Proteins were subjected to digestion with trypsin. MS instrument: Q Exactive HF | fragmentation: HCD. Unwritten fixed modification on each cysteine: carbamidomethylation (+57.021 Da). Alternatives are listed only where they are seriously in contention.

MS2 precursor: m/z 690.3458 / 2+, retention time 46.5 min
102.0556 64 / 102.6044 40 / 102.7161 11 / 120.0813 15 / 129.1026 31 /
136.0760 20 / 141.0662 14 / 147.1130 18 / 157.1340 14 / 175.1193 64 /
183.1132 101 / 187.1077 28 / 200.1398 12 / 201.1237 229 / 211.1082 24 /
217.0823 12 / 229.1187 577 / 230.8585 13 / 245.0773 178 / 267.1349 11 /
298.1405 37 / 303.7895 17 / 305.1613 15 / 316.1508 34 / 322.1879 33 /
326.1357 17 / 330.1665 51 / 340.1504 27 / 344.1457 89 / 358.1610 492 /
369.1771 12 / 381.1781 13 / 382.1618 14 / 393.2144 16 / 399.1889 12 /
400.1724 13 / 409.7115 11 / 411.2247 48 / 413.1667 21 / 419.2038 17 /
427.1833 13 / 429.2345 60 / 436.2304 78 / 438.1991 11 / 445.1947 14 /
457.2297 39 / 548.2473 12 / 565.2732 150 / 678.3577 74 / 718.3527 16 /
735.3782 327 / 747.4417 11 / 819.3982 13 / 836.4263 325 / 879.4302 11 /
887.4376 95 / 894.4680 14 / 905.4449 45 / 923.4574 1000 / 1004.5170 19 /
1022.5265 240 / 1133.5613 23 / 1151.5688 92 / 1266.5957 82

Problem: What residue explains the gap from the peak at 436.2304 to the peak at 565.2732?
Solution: Spacing 129.0428 -> glutamate (E), residue mass 129.0426.

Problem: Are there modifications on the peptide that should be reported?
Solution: Nope.

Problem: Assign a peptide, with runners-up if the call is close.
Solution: LDEVSTGIENFR, probability 99%

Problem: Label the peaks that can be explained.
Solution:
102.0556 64 immonium E / 102.6044 40 ? / 102.7161 11 ? / 120.0813 15 immonium F / 129.1026 31 ? /
136.0760 20 ? / 141.0662 14 ? / 147.1130 18 ? / 157.1340 14 ? / 175.1193 64 y1 /
183.1132 101 ? / 187.1077 28 VS internal / 200.1398 12 ? / 201.1237 229 a2 / 211.1082 24 b2-H2O /
217.0823 12 DE-CO internal / 229.1187 577 b2 / 230.8585 13 ? / 245.0773 178 DE internal / 267.1349 11 ? /
298.1405 37 EVS-H2O internal / 303.7895 17 ? / 305.1613 15 y2-NH3 / 316.1508 34 EVS internal / 322.1879 33 y2 /
326.1357 17 DEV-H2O internal / 330.1665 51 a3 / 340.1504 27 b3-H2O / 344.1457 89 DEV internal / 358.1610 492 b3 /
369.1771 12 ? / 381.1781 13 ? / 382.1618 14 ? / 393.2144 16 ? / 399.1889 12 ? /
400.1724 13 ? / 409.7115 11 y7-H2O²⁺ / 411.2247 48 ? / 413.1667 21 ? / 419.2038 17 y3-NH3 /
427.1833 13 ? / 429.2345 60 a4 / 436.2304 78 y3 / 438.1991 11 ? / 445.1947 14 ? /
457.2297 39 b4 / 548.2473 12 y4-NH3 / 565.2732 150 y4 / 678.3577 74 y5 / 718.3527 16 y6-NH3 /
735.3782 327 y6 / 747.4417 11 ? / 819.3982 13 y7-NH3 / 836.4263 325 y7 / 879.4302 11 ? /
887.4376 95 ? / 894.4680 14 ? / 905.4449 45 y8-H2O / 923.4574 1000 y8 / 1004.5170 19 y9-H2O /
1022.5265 240 y9 / 1133.5613 23 y10-H2O / 1151.5688 92 y10 / 1266.5957 82 y11

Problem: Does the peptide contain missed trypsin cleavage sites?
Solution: There are none.

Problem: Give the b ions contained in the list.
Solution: b2, b3 and b4.

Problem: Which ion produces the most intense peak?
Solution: m/z 923.4574 is y8: the last 8 residues (STGIENFR), charge 1+.

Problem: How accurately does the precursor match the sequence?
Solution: The m/z calculates to 690.3437, so the error is +3.0 ppm.